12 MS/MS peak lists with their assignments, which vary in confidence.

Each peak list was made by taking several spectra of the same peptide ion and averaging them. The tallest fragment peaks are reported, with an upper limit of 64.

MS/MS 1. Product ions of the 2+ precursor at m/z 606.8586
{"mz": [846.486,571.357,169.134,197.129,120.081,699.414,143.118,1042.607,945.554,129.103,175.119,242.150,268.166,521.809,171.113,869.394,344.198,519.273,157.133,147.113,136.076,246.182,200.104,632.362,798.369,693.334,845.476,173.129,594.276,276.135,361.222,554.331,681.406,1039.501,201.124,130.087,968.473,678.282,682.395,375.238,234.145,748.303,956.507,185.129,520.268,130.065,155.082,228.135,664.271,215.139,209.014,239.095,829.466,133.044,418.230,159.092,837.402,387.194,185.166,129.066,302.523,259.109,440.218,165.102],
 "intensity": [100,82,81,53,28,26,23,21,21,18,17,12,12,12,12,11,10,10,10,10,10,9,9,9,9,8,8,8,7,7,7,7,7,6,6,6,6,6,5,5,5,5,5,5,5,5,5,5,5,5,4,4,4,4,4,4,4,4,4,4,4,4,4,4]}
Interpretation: GLPVFQPVSLR - 0.99
Modifications: none
Identified fragments: 846.486: y7, 571.357: y5, 169.134: internal PV-CO, 197.129: internal PV, 120.081: F immonium, 699.414: y6, 143.118: a2, 1042.607: y9, 945.554: y8, 175.119: y1, 268.166: b3, 521.809: y9++, 171.113: b2, 344.198: internal PVF, 173.129: internal SL-CO, 276.135: internal FQ, 554.331: y5-NH3, 681.406: y6-H2O, 201.124: internal SL, 682.395: y6-NH3, 375.238: y3, 829.466: y7-NH3

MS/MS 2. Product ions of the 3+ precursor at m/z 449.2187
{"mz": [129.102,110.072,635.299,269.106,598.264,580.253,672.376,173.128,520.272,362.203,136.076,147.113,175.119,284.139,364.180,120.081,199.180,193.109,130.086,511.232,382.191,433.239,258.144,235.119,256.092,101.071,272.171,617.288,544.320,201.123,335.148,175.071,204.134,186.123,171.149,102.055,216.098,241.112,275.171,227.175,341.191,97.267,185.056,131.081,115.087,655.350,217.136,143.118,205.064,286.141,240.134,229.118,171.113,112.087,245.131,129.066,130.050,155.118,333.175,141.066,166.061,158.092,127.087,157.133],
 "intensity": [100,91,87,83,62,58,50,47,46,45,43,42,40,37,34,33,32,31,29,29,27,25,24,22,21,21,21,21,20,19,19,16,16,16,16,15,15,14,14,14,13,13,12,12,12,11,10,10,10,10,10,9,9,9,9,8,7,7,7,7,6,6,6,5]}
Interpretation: HMLESIDSASQK - 0.99
Modifications: none
Identified fragments: 129.102: y1-H2O, 110.072: H immonium, 635.299: y6, 269.106: b2, 598.264: b5, 580.253: b5-H2O, 173.128: internal SI-CO, 520.272: y5, 362.203: y3, 147.113: y1, 364.180: b3-H2O, 130.086: y1-NH3, 511.232: b4, 382.191: b3, 433.239: y4, 258.144: y2-NH3, 101.071: Q immonium, 617.288: y6-H2O, 201.123: internal SI, 102.055: E immonium, 216.098: internal SQ, 241.112: a2, 275.171: y2, 217.136: internal ML-CO, 229.118: internal ID, 245.131: internal ML

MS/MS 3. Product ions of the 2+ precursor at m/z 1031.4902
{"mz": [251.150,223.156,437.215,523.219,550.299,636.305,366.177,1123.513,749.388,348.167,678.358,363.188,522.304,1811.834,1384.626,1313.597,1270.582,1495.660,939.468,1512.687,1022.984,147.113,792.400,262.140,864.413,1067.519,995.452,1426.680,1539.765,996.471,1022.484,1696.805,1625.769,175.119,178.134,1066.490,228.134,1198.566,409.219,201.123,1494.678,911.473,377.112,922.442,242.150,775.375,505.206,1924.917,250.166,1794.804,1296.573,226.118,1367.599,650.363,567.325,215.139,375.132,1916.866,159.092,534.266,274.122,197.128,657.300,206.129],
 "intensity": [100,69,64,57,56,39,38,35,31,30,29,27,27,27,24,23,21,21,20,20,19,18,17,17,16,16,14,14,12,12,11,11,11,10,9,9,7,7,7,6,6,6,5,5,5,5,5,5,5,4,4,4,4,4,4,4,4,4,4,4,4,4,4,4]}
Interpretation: HLDAIQNFGAMDILC(cam)TDK - 0.99
Modifications: carbamidomethylation on C15
Identified fragments: 251.150: b2, 223.156: a2, 437.215: b4, 523.219: y4, 550.299: b5, 636.305: y5, 366.177: b3, 1123.513: y10, 749.388: y6, 348.167: b3-H2O, 678.358: b6, 363.188: y3, 522.304: a5, 1811.834: y16, 1384.626: y12, 1313.597: b12, 1270.582: y11, 1495.660: y13-NH3, 939.468: b8, 1512.687: y13, 1022.984: p-NH3++, 147.113: y1, 792.400: b7, 262.140: y2, 864.413: y7, 1067.519: b10, 995.452: y8, 1426.680: b13, 1539.765: b14, 996.471: y8 isotope, 1022.484: p-H2O++, 1696.805: y15, 1625.769: y14, 1066.490: y9, 1198.566: b11, 409.219: a4, 1494.678: y13-H2O, 911.473: a8, 377.112: internal C(cam)TD, 922.442: b8-NH3, 242.150: internal IQ, 775.375: b7-NH3, 505.206: y4-H2O, 1924.917: y17, 1794.804: y16-NH3, 1296.573: b12-NH3, 1367.599: y12-NH3, 650.363: a6, 375.132: internal GAMD, 534.266: b10++, 274.122: internal LC(cam), 657.300: b12++

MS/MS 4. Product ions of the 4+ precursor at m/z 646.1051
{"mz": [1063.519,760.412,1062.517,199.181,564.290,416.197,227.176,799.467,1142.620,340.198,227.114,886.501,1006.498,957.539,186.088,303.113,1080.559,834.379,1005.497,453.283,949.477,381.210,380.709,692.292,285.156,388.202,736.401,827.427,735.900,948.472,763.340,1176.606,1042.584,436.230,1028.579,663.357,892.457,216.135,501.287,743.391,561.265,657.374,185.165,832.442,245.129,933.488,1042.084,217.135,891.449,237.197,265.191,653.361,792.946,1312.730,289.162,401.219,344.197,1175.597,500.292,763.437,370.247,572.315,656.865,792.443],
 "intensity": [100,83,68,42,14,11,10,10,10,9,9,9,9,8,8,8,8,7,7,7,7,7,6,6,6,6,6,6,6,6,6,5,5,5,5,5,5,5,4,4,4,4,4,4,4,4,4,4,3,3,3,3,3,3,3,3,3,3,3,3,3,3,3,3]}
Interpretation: GQPSKPFVGVLSAGIN(deam)AASPNKELAK - 0.90
Modifications: deamidation on N16
Identified fragments: 799.467: y7, 886.501: y8, 957.539: y9, 186.088: b2, 736.401: y15++, 1042.584: y21++, 1028.579: y10, 663.357: b14++, 657.374: y13++, 792.946: y16++, 289.162: b6-H2O++, 572.315: y11++

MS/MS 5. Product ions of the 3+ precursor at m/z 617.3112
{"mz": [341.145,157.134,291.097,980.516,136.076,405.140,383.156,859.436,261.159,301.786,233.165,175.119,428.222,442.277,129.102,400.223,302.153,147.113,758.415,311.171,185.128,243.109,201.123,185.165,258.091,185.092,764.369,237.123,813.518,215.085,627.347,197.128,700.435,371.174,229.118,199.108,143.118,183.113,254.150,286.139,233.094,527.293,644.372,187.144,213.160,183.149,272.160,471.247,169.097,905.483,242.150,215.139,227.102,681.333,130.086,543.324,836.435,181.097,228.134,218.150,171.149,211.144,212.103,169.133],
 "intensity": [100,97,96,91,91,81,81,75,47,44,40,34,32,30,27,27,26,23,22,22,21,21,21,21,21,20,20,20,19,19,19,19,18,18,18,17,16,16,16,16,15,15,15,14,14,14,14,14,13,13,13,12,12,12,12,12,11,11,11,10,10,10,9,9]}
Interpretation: HNTTGGLTYFNTTPLGR - 0.90
Modifications: none
Identified fragments: 136.076: Y immonium, 175.119: y1, 442.277: y4, 758.415: y7, 764.369: b8-H2O, 627.347: y6-NH3, 644.372: y6, 905.483: y8, 681.333: b7, 543.324: y5

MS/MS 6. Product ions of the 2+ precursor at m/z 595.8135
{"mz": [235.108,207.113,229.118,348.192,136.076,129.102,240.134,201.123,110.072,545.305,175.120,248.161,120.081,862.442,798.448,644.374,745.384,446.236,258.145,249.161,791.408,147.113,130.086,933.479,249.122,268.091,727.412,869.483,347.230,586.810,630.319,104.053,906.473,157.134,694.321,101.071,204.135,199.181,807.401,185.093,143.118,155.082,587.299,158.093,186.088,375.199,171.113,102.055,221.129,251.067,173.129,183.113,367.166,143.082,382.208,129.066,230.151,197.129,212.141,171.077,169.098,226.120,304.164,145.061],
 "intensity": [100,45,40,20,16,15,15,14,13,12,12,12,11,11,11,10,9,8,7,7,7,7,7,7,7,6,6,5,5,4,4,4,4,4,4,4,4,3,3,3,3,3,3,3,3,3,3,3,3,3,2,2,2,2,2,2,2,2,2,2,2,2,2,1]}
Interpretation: GSLAAM(ox)VVAAER - 0.99
Modifications: oxidation on M6
Identified fragments: 240.134: b3-H2O, 545.305: y5, 175.120: y1, 862.442: y8, 798.448: y8-CH4SO, 644.374: y6, 745.384: b8, 446.236: y4, 258.145: b3, 791.408: y7, 933.479: y9, 727.412: y7-CH4SO, 869.483: y9-CH4SO, 586.810: p-H2O++, 104.053: M immonium, 587.299: p-NH3++, 158.093: y1-NH3, 375.199: y3, 102.055: E immonium, 382.208: b5-H2O, 230.151: a3, 304.164: y2, 145.061: b2

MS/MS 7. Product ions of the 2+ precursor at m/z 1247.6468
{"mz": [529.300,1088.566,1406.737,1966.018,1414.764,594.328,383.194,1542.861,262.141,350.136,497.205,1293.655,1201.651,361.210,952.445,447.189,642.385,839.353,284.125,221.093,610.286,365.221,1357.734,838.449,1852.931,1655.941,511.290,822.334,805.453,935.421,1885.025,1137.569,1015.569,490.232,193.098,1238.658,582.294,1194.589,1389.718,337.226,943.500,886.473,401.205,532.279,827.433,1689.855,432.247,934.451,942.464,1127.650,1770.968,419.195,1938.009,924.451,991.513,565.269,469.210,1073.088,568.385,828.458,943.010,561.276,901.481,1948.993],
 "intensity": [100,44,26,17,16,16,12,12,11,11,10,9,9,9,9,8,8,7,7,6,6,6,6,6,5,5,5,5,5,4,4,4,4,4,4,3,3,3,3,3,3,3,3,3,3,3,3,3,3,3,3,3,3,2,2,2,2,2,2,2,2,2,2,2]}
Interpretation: GYEFINDIKGGVIPGEYIPAVDK - 0.99
Modifications: none
Identified fragments: 529.300: y5, 1088.566: y10, 1406.737: b13, 1966.018: b18, 1414.764: y14, 383.194: internal PAVD, 1542.861: y15, 262.141: y2, 350.136: b3, 497.205: b4, 1293.655: b12, 1201.651: y11, 361.210: y3, 952.445: b8, 447.189: internal PGEY, 642.385: y6, 839.353: b7, 284.125: internal PGE, 221.093: b2, 610.286: b5, 1357.734: y13, 1852.931: b17, 1655.941: y16, 511.290: y5-H2O, 822.334: b7-NH3, 805.453: y7, 935.421: b8-NH3, 1885.025: y18, 1137.569: b10, 490.232: internal FIND, 193.098: a2, 1238.658: p-H2O++, 582.294: a5, 1194.589: b11, 1389.718: b13-NH3, 943.500: y18++ isotope, 1689.855: b16, 432.247: y4, 1770.968: y17, 1938.009: a18, 924.451: a8, 991.513: y9, 469.210: a4, 1073.088: y20++, 943.010: y18++, 1948.993: b18-NH3

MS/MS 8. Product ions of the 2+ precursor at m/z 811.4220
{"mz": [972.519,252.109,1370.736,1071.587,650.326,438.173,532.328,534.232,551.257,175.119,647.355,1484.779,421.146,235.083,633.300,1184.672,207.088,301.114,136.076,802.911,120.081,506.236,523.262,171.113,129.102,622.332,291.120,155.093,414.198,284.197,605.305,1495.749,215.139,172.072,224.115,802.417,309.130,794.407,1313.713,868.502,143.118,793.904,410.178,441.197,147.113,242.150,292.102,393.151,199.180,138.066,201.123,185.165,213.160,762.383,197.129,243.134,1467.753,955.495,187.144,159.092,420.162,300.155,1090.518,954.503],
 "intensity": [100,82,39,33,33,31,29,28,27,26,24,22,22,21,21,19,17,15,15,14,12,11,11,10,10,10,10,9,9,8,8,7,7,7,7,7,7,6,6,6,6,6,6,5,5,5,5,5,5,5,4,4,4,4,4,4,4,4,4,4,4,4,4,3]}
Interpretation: HNGEIVPLDDIMLR - 0.99
Modifications: none
Identified fragments: 972.519: y8, 252.109: b2, 1370.736: y12, 1071.587: y9, 650.326: b6, 438.173: b4, 532.328: y4, 534.232: b5-NH3, 551.257: b5, 175.119: y1, 647.355: y5, 1484.779: y13, 421.146: b4-NH3, 235.083: b2-NH3, 633.300: b6-NH3, 1184.672: y10, 301.114: internal NGE, 802.911: p-NH3++, 523.262: a5, 622.332: a6, 291.120: b3-H2O, 414.198: internal NGEI, 215.139: internal EI-CO, 172.072: internal NG, 224.115: a2, 802.417: p-H2O++, 309.130: b3, 1313.713: y11, 410.178: a4, 441.197: internal PLDD, 292.102: b3-NH3, 185.165: internal IV-CO, 213.160: internal IV, 762.383: y6, 197.129: internal VP, 243.134: internal EI, 1467.753: y13-NH3, 955.495: y8-NH3, 420.162: b4-H2O, 300.155: internal GEI, 1090.518: b10, 954.503: y8-H2O

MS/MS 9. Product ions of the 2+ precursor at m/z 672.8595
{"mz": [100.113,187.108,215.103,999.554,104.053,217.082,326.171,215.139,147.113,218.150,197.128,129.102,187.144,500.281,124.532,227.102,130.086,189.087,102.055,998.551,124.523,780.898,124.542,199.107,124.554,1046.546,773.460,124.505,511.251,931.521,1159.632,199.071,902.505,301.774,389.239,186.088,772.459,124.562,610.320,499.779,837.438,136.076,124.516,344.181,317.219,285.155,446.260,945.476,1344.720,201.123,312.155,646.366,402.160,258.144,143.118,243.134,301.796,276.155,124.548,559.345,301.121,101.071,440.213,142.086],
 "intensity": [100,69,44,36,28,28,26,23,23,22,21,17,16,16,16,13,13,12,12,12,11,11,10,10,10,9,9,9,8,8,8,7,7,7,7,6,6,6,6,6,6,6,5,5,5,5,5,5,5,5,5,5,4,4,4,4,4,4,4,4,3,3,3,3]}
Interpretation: GQIDTLRDEVAK - 0.90
Modifications: none
Identified fragments: 147.113: y1, 218.150: y2, 129.102: y1-H2O, 130.086: y1-NH3, 102.055: E immonium, 1046.546: y9, 931.521: y8, 1159.632: y10, 186.088: b2, 610.320: b6-H2O, 317.219: y3, 446.260: y4, 1344.720: p, 201.123: y2-NH3, 101.071: Q immonium

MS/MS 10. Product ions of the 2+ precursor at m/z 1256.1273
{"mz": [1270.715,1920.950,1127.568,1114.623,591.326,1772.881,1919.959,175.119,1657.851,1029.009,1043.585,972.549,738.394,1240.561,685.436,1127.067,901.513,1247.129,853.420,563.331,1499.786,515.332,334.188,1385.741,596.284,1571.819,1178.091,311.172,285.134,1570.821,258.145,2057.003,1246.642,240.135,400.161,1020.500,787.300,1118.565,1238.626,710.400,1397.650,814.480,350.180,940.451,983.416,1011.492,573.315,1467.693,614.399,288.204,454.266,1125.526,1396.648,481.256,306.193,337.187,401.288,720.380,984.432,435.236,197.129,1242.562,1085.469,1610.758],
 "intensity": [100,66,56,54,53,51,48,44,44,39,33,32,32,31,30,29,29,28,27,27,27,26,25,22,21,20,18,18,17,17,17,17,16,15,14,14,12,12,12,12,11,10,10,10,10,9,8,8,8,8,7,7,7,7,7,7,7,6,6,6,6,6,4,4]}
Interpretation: GVTPVHFDSAN(deam)DGVAAASEAVNLLR - 0.99
Modifications: deamidation on N11
Identified fragments: 1270.715: y13, 1920.950: y19, 1127.568: y22++, 1114.623: y11, 591.326: b6, 175.119: y1, 1043.585: y10, 972.549: y9, 738.394: b7, 685.436: y6, 901.513: y8, 1247.129: p-H2O++, 853.420: b8, 563.331: a6, 515.332: y4, 334.188: internal PVH, 1385.741: y14, 596.284: internal PVHFD, 1571.819: y16, 1178.091: y23++, 285.134: internal HF, 258.145: b3, 240.135: b3-H2O, 400.161: internal HFD, 1020.500: y20-H2O++, 1118.565: y22-H2O++, 710.400: a7, 814.480: y7, 940.451: b9, 1011.492: b10, 573.315: b6-H2O, 614.399: y5, 288.204: y2, 454.266: b5, 481.256: internal PVHF, 337.187: b4-H2O, 401.288: y3, 720.380: b7-H2O, 435.236: internal TPVH, 197.129: internal PV, 1610.758: b17

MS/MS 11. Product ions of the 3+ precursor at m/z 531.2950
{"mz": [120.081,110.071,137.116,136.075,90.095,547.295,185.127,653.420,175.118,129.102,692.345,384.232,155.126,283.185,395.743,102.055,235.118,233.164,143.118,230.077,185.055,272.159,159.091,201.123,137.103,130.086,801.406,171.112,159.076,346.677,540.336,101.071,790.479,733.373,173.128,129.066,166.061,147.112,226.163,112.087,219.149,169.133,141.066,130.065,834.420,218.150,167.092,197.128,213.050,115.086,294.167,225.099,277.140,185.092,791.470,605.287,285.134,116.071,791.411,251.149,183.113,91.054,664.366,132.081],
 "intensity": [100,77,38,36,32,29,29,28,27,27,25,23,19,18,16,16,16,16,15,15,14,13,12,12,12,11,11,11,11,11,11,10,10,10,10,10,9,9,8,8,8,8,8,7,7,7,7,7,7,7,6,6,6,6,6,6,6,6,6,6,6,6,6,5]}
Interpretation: HRPSVDVLFHSVAK - 0.90
Modifications: none
Identified fragments: 120.081: F immonium, 110.071: H immonium, 129.102: y1-H2O, 692.345: b6, 201.123: y2-NH3, 130.086: y1-NH3, 346.677: b6++, 147.112: y1, 112.087: R-NH3 immonium, 218.150: y2, 294.167: b2, 277.140: b2-NH3, 791.411: b7

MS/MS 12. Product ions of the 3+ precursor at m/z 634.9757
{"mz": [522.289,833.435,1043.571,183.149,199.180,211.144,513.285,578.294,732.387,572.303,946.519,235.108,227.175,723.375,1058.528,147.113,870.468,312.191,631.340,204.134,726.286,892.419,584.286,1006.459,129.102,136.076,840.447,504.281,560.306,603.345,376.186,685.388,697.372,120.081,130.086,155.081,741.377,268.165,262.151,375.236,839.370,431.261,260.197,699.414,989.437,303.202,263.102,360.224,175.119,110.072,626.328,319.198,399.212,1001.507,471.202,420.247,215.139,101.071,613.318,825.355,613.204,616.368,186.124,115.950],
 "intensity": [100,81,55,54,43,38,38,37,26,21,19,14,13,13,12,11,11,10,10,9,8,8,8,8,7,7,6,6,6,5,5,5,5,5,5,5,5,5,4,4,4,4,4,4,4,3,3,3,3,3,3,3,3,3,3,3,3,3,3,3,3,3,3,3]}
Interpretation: HNMDDILQNVPNHN(deam)IK - 0.65; HNMDDILQNVPN(deam)HNIK - 0.25
Identified fragments, taking the likeliest candidate: 723.375: y6, 147.113: y1, 726.286: b6, 129.102: y1-H2O, 130.086: y1-NH3, 839.370: b7, 260.197: y2, 110.072: H immonium, 626.328: y5, 101.071: Q immonium, 613.204: b5

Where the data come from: The sample was sourced from Escherichia coli. MS2 fragmentation method: HCD.